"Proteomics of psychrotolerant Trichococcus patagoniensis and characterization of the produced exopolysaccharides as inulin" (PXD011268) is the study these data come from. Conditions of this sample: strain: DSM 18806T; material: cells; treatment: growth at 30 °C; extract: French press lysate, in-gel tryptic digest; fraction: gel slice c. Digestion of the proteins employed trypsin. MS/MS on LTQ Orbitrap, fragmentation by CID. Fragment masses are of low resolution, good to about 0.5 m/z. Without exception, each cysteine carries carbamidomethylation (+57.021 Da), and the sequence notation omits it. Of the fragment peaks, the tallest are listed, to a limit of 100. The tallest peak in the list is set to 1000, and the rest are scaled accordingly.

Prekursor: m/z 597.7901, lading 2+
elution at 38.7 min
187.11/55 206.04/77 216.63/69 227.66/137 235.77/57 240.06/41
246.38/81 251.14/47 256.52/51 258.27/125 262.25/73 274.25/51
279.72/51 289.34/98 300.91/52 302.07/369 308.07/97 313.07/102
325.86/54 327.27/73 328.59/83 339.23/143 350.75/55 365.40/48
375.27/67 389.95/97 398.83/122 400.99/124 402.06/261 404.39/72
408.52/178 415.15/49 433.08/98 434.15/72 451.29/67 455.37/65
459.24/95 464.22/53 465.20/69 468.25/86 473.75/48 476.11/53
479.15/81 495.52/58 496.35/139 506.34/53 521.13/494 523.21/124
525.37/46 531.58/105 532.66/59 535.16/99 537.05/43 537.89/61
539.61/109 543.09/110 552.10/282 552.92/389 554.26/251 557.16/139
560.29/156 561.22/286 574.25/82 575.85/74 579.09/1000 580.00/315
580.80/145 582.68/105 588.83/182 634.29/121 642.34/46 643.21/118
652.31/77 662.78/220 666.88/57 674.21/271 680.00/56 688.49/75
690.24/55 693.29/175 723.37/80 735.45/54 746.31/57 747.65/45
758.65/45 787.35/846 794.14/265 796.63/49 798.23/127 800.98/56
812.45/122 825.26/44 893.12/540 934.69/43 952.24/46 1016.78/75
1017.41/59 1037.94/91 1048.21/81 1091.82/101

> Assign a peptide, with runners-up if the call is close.
DWVCLICTK 98%

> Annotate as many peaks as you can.
521.13: y4 | 634.29: y5 | 794.14: y6 | 893.12: y7 | 302.07: b2 | 400.99: b3 | 561.22: b4 | 674.21: b5 | 787.35: b6 | 1048.21: b8 | 543.09: b4-H2O | 588.83: parent-H2O²⁺

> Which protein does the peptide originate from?
Ribosomal protein L11 methyltransferase (prmA, A0A2T5IKE9), residues 304 to 312.

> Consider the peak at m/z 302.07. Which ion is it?
The peak at m/z 302.07 comes from b2, that is, the first 2 residues (DW), charge 1+.

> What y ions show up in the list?
y4, y5, y6 and y7.